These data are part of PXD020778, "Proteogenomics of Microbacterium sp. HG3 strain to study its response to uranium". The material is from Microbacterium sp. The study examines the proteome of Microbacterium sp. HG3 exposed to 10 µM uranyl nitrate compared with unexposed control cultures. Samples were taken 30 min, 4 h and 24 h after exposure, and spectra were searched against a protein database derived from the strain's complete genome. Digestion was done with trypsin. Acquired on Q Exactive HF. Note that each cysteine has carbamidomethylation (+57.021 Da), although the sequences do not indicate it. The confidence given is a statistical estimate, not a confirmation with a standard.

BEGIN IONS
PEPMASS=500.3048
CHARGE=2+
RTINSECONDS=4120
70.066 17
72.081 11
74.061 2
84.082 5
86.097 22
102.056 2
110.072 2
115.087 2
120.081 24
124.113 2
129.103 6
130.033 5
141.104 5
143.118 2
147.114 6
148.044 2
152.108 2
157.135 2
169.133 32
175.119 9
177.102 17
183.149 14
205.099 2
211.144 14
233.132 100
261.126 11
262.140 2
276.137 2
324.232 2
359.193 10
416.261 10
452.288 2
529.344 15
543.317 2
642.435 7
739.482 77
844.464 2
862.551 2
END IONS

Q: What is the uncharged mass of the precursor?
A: Multiplying (m/z − 1.00728) by 2 gives a neutral mass of 998.595 Da.

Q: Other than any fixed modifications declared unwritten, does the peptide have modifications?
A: Yes, the following: oxidation on M1.

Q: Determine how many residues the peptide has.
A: Number of residues: 9.

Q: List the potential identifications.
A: {"M[Oxidation]IPLIGALR": "near certain, 99%"}

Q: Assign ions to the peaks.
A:
| m/z | ion |
|---|---|
| 70.066 | P immonium |
| 86.097 | L/I immonium |
| 175.119 | y1 |
| 183.149 | int. IP-28 |
| 211.144 | int. IP |
| 233.132 | a2 |
| 261.126 | b2 |
| 416.261 | y4 |
| 452.288 | int. PLIGA |
| 529.344 | y5 |
| 642.435 | y6 |
| 739.482 | y7 |

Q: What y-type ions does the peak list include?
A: y1, y4, y5, y6 and y7.